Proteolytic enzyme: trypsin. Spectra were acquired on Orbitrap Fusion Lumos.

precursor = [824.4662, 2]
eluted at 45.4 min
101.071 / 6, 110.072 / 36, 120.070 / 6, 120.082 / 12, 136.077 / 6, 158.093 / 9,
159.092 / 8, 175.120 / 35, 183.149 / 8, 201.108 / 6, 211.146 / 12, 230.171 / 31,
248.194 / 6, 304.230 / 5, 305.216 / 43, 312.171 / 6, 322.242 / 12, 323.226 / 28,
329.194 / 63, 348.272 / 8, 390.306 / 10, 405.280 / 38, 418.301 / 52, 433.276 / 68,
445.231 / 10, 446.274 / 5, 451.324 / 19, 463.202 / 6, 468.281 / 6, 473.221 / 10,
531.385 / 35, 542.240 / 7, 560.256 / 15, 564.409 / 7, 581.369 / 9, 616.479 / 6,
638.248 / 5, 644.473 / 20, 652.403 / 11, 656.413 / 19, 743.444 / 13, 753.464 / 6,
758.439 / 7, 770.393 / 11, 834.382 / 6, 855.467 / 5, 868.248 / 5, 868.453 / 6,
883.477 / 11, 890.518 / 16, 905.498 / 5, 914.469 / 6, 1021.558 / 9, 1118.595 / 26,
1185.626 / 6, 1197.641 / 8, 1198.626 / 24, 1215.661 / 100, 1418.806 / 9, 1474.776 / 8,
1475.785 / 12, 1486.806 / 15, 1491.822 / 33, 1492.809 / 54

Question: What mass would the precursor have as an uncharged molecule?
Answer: By the relation M = (m/z − 1.00728) × 2, M is 1646.918 Da.

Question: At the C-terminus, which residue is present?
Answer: Arginine (R)

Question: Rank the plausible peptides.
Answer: [+304.2071]-QPPMFSPLISAR
Confidence: very strong

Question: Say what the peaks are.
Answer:
ion	m/z
y1	175.12
y4	446.27
y6	656.41
y7	743.44
y8	890.52
y9	1021.56
y11	1215.66
b1	433.28
b5	905.50
y1-NH3	158.09
y11-H2O	1197.64
y11-NH3	1198.63
b8-NH3	1185.63
a1	405.28
PMFS internal	463.20
PPMF internal	473.22
PPMFS internal	560.26
Imm-Q	101.07
Imm-F	120.08
intact tag	305.22

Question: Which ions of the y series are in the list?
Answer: y1, y4, y6, y7, y8, y9 and y11.